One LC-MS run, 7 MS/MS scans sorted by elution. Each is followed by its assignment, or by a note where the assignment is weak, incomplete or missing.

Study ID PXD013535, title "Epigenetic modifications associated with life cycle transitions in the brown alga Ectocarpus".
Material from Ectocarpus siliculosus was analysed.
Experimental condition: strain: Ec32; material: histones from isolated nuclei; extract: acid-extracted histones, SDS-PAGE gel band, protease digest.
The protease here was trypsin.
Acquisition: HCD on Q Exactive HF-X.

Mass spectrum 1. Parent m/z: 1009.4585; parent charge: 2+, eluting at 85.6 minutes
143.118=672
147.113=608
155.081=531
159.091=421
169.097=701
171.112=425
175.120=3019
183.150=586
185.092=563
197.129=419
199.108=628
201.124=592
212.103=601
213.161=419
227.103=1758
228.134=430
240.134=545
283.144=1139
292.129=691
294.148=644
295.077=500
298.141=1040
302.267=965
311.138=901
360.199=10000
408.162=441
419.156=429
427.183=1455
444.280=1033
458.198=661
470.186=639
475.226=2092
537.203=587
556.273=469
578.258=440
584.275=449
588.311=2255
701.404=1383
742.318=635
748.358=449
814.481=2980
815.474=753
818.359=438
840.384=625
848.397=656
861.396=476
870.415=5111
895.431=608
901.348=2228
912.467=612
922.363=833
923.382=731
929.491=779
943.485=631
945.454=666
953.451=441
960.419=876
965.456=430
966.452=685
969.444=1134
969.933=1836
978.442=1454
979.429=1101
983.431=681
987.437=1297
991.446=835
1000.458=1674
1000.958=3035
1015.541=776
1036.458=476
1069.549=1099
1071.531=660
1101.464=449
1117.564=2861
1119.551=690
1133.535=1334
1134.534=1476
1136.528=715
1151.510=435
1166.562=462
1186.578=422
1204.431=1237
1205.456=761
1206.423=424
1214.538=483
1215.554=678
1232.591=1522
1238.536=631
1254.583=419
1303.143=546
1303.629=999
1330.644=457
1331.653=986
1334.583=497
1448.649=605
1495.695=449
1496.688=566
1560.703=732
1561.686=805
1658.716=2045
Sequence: YDGTVEVDGMDLILDGQR plus a sodium ion in place of a proton (+21.982 Da), site not determined
Confidence: 0.90
Taxon: Ectocarpus siliculosus
Neutral mass: 2016.902 Da
What each peak is:
y1	175.120
internal-TV	201.124
y3	360.199
b4-H2O	419.156
y4-NH3	458.198
y4	475.226
y5	588.311
y6	701.404
y7	814.481
y16-H2O^2	861.396
y16^2	870.415
b8	901.348
y8-NH3	912.467
y8	929.491
prec-H2O^2	1000.458
prec-NH3^2	1000.958
y10	1117.564
b11	1204.431
y11-NH3	1215.554
y11	1232.591
y12	1331.653
b15	1658.716

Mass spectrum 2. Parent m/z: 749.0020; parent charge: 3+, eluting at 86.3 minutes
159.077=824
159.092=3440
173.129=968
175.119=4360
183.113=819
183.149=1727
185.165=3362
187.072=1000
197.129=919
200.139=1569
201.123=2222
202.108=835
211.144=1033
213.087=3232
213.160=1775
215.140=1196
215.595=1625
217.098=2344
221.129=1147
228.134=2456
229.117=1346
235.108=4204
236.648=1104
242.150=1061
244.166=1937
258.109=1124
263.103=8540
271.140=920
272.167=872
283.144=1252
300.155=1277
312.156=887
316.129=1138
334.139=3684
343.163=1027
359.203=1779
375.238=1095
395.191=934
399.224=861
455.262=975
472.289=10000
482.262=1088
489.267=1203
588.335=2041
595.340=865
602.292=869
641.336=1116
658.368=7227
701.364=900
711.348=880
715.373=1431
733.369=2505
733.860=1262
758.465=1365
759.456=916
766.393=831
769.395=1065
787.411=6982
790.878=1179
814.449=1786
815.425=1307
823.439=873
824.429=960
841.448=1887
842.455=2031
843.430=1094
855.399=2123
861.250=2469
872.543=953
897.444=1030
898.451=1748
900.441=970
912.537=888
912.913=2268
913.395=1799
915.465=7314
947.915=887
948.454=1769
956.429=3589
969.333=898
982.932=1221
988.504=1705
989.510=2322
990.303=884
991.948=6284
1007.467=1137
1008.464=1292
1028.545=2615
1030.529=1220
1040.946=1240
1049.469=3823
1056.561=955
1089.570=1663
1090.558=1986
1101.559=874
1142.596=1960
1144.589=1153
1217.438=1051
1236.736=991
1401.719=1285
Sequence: FDASDEDGMINLQEWPTVR, carrying a sodium ion in place of a proton (+21.982 Da) at an undetermined site
Confidence: 0.90
Taxon: Ectocarpus siliculosus
Neutral mass: 2243.984 Da
What each peak is:
internal-AS	159.077
Imm-W	159.092
internal-TV-CO	173.129
y1	175.119
internal-TV-H2O	183.113
internal-DA	187.072
internal-TV	201.123
y4-NH3^2	228.134
a2	235.108
y4^2	236.648
internal-LQ	242.150
internal-QE	258.109
b2	263.103
b3-H2O	316.129
b3	334.139
y3	375.238
y4-NH3	455.262
y4	472.289
y5-NH3	641.336
y5	658.368
y6-H2O	769.395
y6	787.411
y13^2	790.878
y14^2	855.399
y7-NH3	898.451
y15^2	912.913
y7	915.465
y16-NH3^2	947.915
y16^2	956.429
b9	990.303
y17^2	991.948
y8	1028.545
y18-NH3^2	1040.946
y18^2	1049.469
y9	1142.596
b11	1217.438

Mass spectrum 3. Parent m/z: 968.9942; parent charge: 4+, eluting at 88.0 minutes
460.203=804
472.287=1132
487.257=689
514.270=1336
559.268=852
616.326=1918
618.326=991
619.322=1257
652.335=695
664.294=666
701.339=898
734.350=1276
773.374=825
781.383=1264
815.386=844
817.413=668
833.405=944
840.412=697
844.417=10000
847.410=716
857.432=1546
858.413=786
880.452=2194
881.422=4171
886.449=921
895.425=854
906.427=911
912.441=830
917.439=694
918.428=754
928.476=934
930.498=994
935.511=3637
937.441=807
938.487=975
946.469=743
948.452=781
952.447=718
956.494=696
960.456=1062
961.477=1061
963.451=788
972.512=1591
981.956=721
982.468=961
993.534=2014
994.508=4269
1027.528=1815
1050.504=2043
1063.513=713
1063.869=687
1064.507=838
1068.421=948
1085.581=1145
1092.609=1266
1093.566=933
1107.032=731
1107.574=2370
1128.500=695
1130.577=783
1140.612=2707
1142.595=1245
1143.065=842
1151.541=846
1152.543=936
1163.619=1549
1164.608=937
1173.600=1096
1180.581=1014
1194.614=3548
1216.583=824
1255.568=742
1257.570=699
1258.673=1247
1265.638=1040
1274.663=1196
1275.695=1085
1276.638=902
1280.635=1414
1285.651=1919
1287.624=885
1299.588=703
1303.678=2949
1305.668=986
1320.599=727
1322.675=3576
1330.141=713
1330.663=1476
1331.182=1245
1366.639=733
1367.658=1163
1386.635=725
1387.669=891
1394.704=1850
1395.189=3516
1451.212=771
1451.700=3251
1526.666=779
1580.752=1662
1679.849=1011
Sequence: ENVVRPANFIYPLFIHEEDFEVEIKPMPGC(+57.02)LR(+14.02)
Confidence: 0.85
Taxon: Ectocarpus siliculosus
Neutral mass: 3871.948 Da
What each peak is:
b9^2	514.270
y5	616.326
b11^2	652.335
y7	844.417
y21^3	857.432
b8	880.452
y15^2	917.439
y8	972.512
y16^2	981.956
b9	1027.528
y17^2	1050.504
y9	1085.581
y18^2	1107.032
b10	1140.612
b19^2	1142.595
y19^2	1180.581
y21-H2O^2	1276.638
b21^2	1280.635
y21^2	1285.651
b11	1303.678
b22^2	1330.141
b23^2	1394.704
b24^2	1451.212

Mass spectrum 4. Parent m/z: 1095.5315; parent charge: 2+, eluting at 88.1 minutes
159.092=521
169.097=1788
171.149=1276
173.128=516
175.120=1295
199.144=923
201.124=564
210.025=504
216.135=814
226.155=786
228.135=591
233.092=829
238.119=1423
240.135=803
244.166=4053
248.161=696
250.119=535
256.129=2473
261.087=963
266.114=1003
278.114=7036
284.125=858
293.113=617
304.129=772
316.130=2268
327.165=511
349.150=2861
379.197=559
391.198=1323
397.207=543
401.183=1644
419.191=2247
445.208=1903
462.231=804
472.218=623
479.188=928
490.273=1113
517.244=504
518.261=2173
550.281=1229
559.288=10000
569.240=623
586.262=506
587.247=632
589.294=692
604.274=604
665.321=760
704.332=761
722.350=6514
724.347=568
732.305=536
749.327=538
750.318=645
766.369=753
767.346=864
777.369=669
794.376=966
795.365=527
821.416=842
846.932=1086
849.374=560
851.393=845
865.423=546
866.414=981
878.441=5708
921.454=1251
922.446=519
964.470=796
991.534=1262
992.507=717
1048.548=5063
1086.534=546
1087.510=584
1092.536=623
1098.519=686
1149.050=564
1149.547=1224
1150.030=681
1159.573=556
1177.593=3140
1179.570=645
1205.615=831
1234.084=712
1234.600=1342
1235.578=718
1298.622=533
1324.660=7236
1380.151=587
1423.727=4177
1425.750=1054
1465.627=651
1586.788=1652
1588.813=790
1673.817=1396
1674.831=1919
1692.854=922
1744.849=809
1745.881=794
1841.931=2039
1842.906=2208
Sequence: YNAPASYVFEGIGVYPW(+31.99)PK
Confidence: 0.90
Taxon: Ectocarpus siliculosus
Neutral mass: 2189.048 Da
What each peak is:
Imm-W	159.092
internal-AP	169.097
y2-H2O	226.155
internal-GIG	228.135
internal-PAS-H2O	238.119
internal-APA	240.135
y2	244.166
a2	250.119
internal-PAS	256.129
b2-NH3	261.087
b2	278.114
internal-PW(+31.99)	316.130
internal-APAS	327.165
b3	349.150
internal-PASY	419.191
y3-NH3	445.208
y3	462.231
b5	517.244
internal-PASYV	518.261
y4	559.288
b6-H2O	586.262
b6-NH3	587.247
y10^2	589.294
b6	604.274
y5	722.350
b7-H2O	749.327
b7-NH3	750.318
b7	767.346
y6	821.416
b8-NH3	849.374
b8	866.414
y7	878.441
y16^2	921.454
y8	991.534
y9	1048.548
prec-H2O^2	1086.534
y10-H2O	1159.573
y10	1177.593
y11	1324.660
y12	1423.727
y13	1586.788
y14	1673.817
y14 13C	1674.831
y15	1744.849
y16	1841.931

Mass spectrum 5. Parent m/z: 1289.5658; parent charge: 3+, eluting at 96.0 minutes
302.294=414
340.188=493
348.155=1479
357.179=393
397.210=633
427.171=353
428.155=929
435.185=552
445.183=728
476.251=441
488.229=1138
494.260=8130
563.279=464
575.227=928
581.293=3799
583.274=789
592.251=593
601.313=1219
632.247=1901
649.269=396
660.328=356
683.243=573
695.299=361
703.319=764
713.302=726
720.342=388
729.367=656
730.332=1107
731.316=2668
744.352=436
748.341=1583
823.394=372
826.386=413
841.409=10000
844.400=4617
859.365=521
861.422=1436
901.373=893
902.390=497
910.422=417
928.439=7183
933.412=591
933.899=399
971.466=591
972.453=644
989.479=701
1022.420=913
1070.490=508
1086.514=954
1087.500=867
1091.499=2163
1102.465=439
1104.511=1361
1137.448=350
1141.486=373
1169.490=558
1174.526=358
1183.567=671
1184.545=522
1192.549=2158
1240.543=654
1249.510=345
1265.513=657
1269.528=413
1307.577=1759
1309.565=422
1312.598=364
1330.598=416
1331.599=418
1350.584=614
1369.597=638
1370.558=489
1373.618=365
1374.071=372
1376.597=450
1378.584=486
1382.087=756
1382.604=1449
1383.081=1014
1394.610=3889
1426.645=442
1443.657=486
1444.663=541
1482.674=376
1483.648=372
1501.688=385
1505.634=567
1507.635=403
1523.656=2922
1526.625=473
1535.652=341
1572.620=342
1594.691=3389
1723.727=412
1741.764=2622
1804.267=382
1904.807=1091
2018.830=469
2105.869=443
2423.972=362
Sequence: QNW(+15.99)FGVIGADPELGGGM(+15.99)SNYFAESDTYSPYSPYSK
Confidence: 0.70
Neutral mass: 3865.676 Da
What each peak is:
internal-PEL	340.188
internal-FAE	348.155
internal-IGAD	357.179
y3	397.210
b3-H2O	427.171
b3-NH3	428.155
internal-FAES	435.185
b3	445.183
y4-H2O	476.251
y4	494.260
y5-H2O	563.279
b4-NH3	575.227
y5	581.293
b4	592.251
b5-NH3	632.247
b5	649.269
internal-PYSPYS	695.299
a6	720.342
b6-H2O	730.332
b6-NH3	731.316
y6	744.352
b6	748.341
y7-H2O	823.394
y7	841.409
b7-NH3	844.400
b7	861.422
y8-H2O	910.422
y8	928.439
b9-H2O	971.466
b9-NH3	972.453
b9	989.479
b10-H2O	1086.514
b10-NH3	1087.500
y9	1091.499
b10	1104.511
y10-H2O	1174.526
b11-H2O	1183.567
b11-NH3	1184.545
y10	1192.549
y11	1307.577
b12-H2O	1312.598
b12	1330.598
b12 13C	1331.599
y12-H2O	1376.597
y25^2	1382.087
y12	1394.610
b13-NH3	1426.645
y13-H2O	1505.634
y13	1523.656
y14	1594.691
y15-H2O	1723.727
y15	1741.764
y33-NH3^2	1804.267
y16	1904.807
y17	2018.830
y18	2105.869
y22	2423.972

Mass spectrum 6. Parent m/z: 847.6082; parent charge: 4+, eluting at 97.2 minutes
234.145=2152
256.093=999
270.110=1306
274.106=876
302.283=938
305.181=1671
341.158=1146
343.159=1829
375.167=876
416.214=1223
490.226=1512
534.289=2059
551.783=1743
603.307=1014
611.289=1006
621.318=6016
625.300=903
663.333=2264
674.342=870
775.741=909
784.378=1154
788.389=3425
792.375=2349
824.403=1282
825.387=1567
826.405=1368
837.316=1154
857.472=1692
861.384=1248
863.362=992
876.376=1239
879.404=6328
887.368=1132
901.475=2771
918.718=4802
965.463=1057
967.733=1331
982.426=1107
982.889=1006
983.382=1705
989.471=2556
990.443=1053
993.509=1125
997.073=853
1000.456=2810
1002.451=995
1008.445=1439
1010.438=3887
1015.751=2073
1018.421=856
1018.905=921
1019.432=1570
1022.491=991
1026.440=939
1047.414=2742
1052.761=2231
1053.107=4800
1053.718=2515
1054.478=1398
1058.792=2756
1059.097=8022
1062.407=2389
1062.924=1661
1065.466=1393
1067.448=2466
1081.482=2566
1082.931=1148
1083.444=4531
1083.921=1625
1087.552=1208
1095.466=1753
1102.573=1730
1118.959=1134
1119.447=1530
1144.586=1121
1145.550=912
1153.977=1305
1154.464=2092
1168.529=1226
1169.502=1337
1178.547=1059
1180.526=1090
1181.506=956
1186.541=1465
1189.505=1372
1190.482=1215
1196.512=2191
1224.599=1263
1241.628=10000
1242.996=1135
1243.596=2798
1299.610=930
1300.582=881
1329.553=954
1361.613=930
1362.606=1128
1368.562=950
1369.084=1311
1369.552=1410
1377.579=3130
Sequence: NVEGSFPGDFTLGGNPFGSSWDAMSEETQASK and a calcium ion in place of two protons (+37.947 Da), position not fixed by the fragments
Confidence: 0.40
Neutral mass: 3386.404 Da
What each peak is:
y2	234.145
internal-EGS-H2O	256.093
internal-PGD	270.110
internal-EGS	274.106
y3	305.181
b3	343.159
y4-NH3	416.214
y5	534.289
y6	663.333
y7	792.375
y8-H2O	861.384
y8	879.404
y9	1010.438
y20^2	1062.407
y10	1081.482
y21^2	1118.959
y22^2	1169.502
y23^2	1242.996
b14-NH3	1361.613
b14-NH3 13C	1362.606
y26-H2O^2	1368.562
y26^2	1377.579

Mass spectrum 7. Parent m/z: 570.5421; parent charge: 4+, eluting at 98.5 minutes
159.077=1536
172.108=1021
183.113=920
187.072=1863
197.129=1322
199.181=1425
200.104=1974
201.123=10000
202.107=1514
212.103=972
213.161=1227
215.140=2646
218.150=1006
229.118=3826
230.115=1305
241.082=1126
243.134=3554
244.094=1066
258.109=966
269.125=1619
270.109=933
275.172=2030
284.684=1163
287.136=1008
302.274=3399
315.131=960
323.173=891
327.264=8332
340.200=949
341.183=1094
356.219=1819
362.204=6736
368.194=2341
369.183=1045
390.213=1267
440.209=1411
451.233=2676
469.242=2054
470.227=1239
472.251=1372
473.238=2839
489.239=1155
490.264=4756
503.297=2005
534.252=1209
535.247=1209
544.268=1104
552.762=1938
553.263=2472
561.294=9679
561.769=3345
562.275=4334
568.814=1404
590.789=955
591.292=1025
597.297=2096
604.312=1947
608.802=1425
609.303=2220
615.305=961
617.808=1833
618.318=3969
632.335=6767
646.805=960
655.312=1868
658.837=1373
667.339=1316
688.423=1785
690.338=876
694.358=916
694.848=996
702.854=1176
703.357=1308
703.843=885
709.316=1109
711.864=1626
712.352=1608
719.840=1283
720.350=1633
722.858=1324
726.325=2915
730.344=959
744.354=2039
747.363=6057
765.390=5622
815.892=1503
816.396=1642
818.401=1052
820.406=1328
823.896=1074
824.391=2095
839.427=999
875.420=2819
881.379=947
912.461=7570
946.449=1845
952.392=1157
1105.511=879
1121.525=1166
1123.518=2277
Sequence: no reliable match
Neutral mass: 2278.139 Da